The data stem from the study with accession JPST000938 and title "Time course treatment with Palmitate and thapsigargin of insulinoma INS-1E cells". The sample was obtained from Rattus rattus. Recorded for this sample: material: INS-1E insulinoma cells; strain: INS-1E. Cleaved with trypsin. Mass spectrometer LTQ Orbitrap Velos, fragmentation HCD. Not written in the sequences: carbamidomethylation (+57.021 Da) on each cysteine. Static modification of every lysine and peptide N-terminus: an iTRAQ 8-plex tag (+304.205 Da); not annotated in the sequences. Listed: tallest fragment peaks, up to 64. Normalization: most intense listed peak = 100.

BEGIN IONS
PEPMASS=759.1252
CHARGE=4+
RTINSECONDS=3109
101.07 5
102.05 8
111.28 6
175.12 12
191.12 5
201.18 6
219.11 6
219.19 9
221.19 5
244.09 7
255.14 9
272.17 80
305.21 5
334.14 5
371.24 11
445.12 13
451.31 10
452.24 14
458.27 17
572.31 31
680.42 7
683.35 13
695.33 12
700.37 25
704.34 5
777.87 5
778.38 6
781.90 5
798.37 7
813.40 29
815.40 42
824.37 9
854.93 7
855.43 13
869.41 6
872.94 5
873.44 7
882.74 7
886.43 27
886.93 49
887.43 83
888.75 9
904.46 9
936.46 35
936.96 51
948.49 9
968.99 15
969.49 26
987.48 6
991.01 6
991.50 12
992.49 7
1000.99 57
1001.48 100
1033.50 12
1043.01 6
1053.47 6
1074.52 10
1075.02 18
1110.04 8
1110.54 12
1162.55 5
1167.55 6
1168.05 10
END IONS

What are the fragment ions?
ion	m/z
b15++ iso1	1001.48
b13++ iso1	887.43
y2	272.17
b15++	1000.99
b14++ iso1	936.96
b13++	886.93
y7	815.40
b14++	936.46
y5	572.31
b12++	813.40
y8	886.43
y6	700.37
b16++ iso1	1075.02
y4	458.27
b1	452.24
y6-NH3	683.35
y1	175.12
b17++ iso1	1110.54
b4	695.33
y9	1033.50
y3	371.24
b18++ iso1	1168.05
b16++	1074.52
b5	824.37
y2-NH3	255.14
imm(E)	102.05
b17++	1110.04
y7-NH3	798.37
int(DQ)	244.09
int(FA)	219.11
y8-NH3	869.41
b11++ iso1	778.38
b18++	1167.55
b7	1053.47
b11++	777.87
int(FA-CO)	191.12
intact tag	305.21
imm(Q)	101.07
b10++	704.34
y10	1162.55
int(FAD)	334.14

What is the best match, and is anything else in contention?
M(ox)AGDETQPTRFAFVEFADQNSVPR
Chance of being right: 0.99
Next best: n/a

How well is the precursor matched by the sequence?
+3.7 ppm, based on a calculated m/z of 759.1224.

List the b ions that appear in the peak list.
b1, b4, b5, b7, b10, b11, b12, b13, b14, b15, b16, b17 and b18.

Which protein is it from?
Splicing regulatory glutamine/lysine-rich protein 1 (Srek1, Q9JKL7, Rattus norvegicus), residues 101 to 124.